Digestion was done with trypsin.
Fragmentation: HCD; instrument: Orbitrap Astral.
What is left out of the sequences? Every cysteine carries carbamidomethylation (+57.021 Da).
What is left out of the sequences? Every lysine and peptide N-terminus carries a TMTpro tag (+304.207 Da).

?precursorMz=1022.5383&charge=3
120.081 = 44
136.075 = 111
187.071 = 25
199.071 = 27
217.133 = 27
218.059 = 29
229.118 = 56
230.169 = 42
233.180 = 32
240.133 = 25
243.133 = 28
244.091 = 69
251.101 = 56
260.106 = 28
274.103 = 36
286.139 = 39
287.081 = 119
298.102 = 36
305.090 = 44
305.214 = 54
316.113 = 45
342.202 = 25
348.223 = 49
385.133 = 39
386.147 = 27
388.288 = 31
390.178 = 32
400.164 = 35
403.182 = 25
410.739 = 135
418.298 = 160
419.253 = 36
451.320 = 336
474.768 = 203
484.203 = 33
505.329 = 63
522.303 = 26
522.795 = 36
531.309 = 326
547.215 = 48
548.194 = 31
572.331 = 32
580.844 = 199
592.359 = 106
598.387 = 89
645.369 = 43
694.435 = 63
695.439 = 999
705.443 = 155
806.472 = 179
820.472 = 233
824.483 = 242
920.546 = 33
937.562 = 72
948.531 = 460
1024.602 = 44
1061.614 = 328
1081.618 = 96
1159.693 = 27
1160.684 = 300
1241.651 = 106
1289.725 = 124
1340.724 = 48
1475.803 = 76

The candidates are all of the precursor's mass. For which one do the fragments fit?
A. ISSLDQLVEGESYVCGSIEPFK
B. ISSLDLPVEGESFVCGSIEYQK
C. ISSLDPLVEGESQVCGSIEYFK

ISSLDQLVEGESYVCGSIEPFK, option A. Matched ions (b and y): 19 for A, 6 for B and 7 for C.

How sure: confident, 99%
Identified fragments: 120.081 F immonium | 136.075 Y immonium | 187.071 EG internal | 218.059 CG internal | 229.118 LD internal | 243.133 IE internal | 244.091 DQ internal | 251.101 SY internal | 260.106 VC internal | 274.103 GES internal | 286.139 VEG internal | 287.081 CGS-H2O internal | 298.102 EGE-H2O internal | 305.090 CGS internal | 305.214 tag ion | 316.113 EGE internal | 342.202 LVE internal | 348.223 y3²⁺ | 403.182 SSLD internal | 418.298 b1 | 451.320 y1 | 505.329 b2 | 592.359 b3 | 598.387 y2 | 695.439 y3 | 705.443 b4 | 806.472 y4-H2O | 820.472 b5 | 824.483 y4 | 920.546 y5-NH3 | 937.562 y5 | 948.531 b6 | 1024.602 y6 | 1061.614 b7 | 1081.618 y7 | 1160.684 b8 | 1241.651 y8 | 1289.725 b9 | 1340.724 y9